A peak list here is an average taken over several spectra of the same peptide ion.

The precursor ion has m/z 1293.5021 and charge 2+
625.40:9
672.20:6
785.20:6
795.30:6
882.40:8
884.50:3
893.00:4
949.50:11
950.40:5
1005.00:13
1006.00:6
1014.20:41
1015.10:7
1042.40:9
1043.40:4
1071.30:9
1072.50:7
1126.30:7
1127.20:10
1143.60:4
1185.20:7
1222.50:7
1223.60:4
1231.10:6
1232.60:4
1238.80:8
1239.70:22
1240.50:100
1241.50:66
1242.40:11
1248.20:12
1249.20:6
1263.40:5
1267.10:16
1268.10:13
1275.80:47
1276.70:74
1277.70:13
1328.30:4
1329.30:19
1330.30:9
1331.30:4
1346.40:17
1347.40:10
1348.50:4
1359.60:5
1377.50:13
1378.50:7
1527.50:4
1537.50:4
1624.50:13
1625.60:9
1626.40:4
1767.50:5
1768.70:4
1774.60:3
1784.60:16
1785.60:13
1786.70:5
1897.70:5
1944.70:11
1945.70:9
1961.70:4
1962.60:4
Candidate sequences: {"C[+57.0215]GVQDEIC[+57.0215]SC[+57.0215]HPTC[+57.0215]SGLGTC[+57.0215]C[+57.0215]K": "99%"}
Bonds covered: 13 of 21 | Order not shown by the fragments: C1-Q4, G16-L17, G18-K22
Labelled peaks:
625.40:9 = n/a
672.20:6 = b6-17
785.20:6 = b7-17
795.30:6 = y7
882.40:8 = y8
884.50:3 = n/a
893.00:4 = y15^2
949.50:11 = y16^2
950.40:5 = n/a
1005.00:13 = y17-18^2
1006.00:6 = n/a
1014.20:41 = y17^2
1015.10:7 = n/a
1042.40:9 = y9
1043.40:4 = y9 13C
1071.30:9 = y18^2
1072.50:7 = n/a
1126.30:7 = n/a
1127.20:10 = n/a
1143.60:4 = y10
1185.20:7 = n/a
1222.50:7 = y11-18
1223.60:4 = y11-18 13C
1231.10:6 = n/a
1232.60:4 = n/a
1238.80:8 = n/a
1239.70:22 = n/a
1240.50:100 = y11
1241.50:66 = y11 13C
1242.40:11 = n/a
1248.20:12 = n/a
1249.20:6 = n/a
1263.40:5 = n/a
1267.10:16 = n/a
1268.10:13 = n/a
1275.80:47 = n/a
1276.70:74 = n/a
1277.70:13 = n/a
1328.30:4 = b11-18
1329.30:19 = n/a
1330.30:9 = n/a
1331.30:4 = n/a
1346.40:17 = b11
1347.40:10 = b11 13C
1348.50:4 = n/a
1359.60:5 = y12-18
1377.50:13 = y12
1378.50:7 = y12 13C
1527.50:4 = b13-17
1537.50:4 = y13
1624.50:13 = y14
1625.60:9 = y14 13C
1626.40:4 = n/a
1767.50:5 = y15-17
1768.70:4 = y15-17 13C
1774.60:3 = b15-17
1784.60:16 = y15
1785.60:13 = y15 13C
1786.70:5 = n/a
1897.70:5 = y16
1944.70:11 = b17-17
1945.70:9 = b17-17 13C
1961.70:4 = b17
1962.60:4 = b17 13C

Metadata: Biological source: Rattus norvegicus. Ion dissociation was performed by CID. Fragment m/z values are accurate only to about 0.5.